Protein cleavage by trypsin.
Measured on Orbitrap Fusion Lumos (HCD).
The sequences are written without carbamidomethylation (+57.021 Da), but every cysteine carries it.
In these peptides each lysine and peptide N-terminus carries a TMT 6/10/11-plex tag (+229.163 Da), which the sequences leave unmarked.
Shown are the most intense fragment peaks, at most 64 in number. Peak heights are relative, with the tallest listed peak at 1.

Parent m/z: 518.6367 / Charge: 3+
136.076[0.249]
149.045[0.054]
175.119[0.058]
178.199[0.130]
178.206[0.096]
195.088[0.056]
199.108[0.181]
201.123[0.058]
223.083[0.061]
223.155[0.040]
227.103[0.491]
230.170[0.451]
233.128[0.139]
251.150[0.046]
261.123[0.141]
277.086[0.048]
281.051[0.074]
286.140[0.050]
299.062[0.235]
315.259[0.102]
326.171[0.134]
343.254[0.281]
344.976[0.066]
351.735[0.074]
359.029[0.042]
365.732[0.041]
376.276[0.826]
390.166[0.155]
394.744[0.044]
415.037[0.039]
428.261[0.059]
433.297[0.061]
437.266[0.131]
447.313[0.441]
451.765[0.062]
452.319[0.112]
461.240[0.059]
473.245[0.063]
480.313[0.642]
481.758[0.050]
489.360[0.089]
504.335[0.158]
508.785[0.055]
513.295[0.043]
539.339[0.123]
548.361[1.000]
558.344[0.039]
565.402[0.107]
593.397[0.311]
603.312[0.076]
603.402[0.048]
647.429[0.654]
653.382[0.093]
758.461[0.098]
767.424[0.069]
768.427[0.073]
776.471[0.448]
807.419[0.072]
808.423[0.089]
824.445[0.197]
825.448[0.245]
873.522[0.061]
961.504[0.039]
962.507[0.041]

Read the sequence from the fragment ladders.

With m/z 518.6367 and charge 3+, the precursor has a neutral mass of 1552.888 Da.

y fragments, read from the C-terminus, starting with one water and one proton (19.018):
y1 376.276: +357.258 = K(+229.16)
y2 539.339: +163.063 = Y
y3 653.382: +114.043 = N
y4 767.424: +114.042 = N
y5 824.445: +57.021 = G
y6 961.504: +137.059 = H
The whole peptide (MH+) lies 592.39 above the last y ion, matching a stretch that the mass alone does not identify

From the N-terminus, the b series, with one proton (1.007) as its origin:
b1 343.254: +342.247 = L/I with the terminal +229.16
b2 480.313: +137.059 = H
b3 593.397: +113.084 = L/I

IHLHGNNYK, calculated mass 1552.888 Da, is the peptide that was matched. The mass differences alone cannot distinguish L from I.

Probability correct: 99%
Assignments: imm Y at 136.076 | tag ion at 230.170 | a1 at 315.259 | b1 at 343.254 | b4++ at 365.732 | y1 at 376.276 | a2 at 452.319 | b2 at 480.313 | y2 at 539.339 | a3 at 565.402 | b3 at 593.397 | y3 at 653.382 | y4 at 767.424 | y5-NH3 at 807.419 | y5 at 824.445 | y6 at 961.504 | y6 isotope at 962.507